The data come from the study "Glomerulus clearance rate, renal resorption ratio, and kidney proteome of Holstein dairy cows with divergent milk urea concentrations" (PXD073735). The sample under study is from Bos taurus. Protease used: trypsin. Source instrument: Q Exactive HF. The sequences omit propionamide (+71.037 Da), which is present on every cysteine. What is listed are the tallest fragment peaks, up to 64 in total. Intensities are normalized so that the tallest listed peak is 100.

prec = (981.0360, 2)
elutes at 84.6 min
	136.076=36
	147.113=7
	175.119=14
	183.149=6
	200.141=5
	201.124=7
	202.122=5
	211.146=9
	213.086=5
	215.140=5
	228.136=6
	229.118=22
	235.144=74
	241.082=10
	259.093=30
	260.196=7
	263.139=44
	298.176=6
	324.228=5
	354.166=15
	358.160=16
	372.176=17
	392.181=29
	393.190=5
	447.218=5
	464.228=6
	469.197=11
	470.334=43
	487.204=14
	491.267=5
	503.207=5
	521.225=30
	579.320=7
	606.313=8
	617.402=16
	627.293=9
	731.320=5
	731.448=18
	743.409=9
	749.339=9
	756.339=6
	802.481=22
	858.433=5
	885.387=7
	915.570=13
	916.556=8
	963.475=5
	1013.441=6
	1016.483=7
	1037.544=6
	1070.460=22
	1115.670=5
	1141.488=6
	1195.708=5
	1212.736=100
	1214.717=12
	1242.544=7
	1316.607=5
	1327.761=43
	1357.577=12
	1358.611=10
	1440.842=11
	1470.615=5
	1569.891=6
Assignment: YVEELDPSLLANFPLLK (99%)
Modified residues: none | Chemical formula: C93H145N19O27 | Monoisotopic mass: 1960.0557 Da | Error: +0.9 ppm | Explained intensity: 75% | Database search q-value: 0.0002 | Peptide ends: one end was not made by the enzyme | Order not fixed by the main ion series: Y1-V2, P7-L9, P14-L15
Peak identities:
	136.076=36 [Imm-Y]
	147.113=7 [y1]
	175.119=14 [unassigned]
	183.149=6 [PL-CO internal]
	200.141=5 [unassigned]
	201.124=7 [SL internal]
	202.122=5 [unassigned]
	211.146=9 [PL internal]
	213.086=5 [DP internal]
	215.140=5 [unassigned]
	228.136=6 [unassigned]
	229.118=22 [VE internal]
	235.144=74 [a2]
	241.082=10 [EE-H2O internal]
	259.093=30 [EE internal]
	260.196=7 [y2]
	263.139=44 [b2]
	298.176=6 [PSL internal]
	324.228=5 [PLL internal]
	354.166=15 [EEL-H2O internal]
	358.160=16 [VEE internal]
	372.176=17 [EEL internal]
	392.181=29 [b3]
	393.190=5 [unassigned]
	447.218=5 [unassigned]
	464.228=6 [unassigned]
	469.197=11 [unassigned]
	470.334=43 [y4]
	487.204=14 [EELD internal]
	491.267=5 [unassigned]
	503.207=5 [b4-H2O]
	521.225=30 [b4]
	579.320=7 [unassigned]
	606.313=8 [unassigned]
	617.402=16 [y5]
	627.293=9 [unassigned]
	731.320=5 [b6-H2O]
	731.448=18 [y6]
	743.409=9 [unassigned]
	749.339=9 [b6]
	756.339=6 [unassigned]
	802.481=22 [y7]
	858.433=5 [unassigned]
	885.387=7 [unassigned]
	915.570=13 [y8]
	916.556=8 [unassigned]
	963.475=5 [unassigned]
	1013.441=6 [unassigned]
	1016.483=7 [unassigned]
	1037.544=6 [unassigned]
	1070.460=22 [unassigned]
	1115.670=5 [unassigned]
	1141.488=6 [unassigned]
	1195.708=5 [y11-NH3]
	1212.736=100 [y11]
	1214.717=12 [unassigned]
	1242.544=7 [unassigned]
	1316.607=5 [unassigned]
	1327.761=43 [y12]
	1357.577=12 [unassigned]
	1358.611=10 [unassigned]
	1440.842=11 [y13]
	1470.615=5 [unassigned]
	1569.891=6 [y14]